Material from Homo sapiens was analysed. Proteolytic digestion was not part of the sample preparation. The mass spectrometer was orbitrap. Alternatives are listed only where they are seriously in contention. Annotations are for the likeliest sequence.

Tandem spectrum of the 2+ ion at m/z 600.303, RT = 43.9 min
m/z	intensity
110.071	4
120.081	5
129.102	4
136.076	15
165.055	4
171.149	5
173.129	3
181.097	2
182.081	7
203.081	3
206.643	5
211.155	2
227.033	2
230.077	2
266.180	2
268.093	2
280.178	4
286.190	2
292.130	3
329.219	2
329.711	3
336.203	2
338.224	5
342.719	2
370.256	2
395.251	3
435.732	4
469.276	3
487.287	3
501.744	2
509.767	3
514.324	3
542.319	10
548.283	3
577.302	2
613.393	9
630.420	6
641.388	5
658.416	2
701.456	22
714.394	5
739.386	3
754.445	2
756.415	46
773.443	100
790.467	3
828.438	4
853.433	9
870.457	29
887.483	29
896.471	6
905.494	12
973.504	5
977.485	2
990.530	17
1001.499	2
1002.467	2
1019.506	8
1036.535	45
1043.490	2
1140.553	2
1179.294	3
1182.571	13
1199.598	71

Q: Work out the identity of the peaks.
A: 182.081 (y1), 1043.490 (y8), 280.178 (b4²⁺), 658.416 (b5), 329.711 (b5²⁺), 773.443 (b6), 887.483 (b7), 509.767 (b8²⁺), 395.251 (b3-NH3), 542.319 (b4-NH3), 641.388 (b5-NH3), 756.415 (b6-NH3), 870.457 (b7-NH3), 435.732 (b7-NH3²⁺), 1001.499 (b8-NH3), 630.420 (a5), 1199.598 (parent), 230.077 (int(DN)), 120.081 (imm. F), 136.076 (imm. Y)

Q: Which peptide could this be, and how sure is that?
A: RVRFVDNMY (confidence 99%)

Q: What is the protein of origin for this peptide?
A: G-patch domain and KOW motifs-containing protein (GPKOW, Q92917), residues 363 to 371.

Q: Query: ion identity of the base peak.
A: m/z 773.443, ion b6, the first 6 residues (RVRFVD), charge 1+.

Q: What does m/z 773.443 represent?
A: Ion b6 is the peak at m/z 773.443: the first 6 residues (RVRFVD), charge 1+.

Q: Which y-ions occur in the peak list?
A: y1 and y8.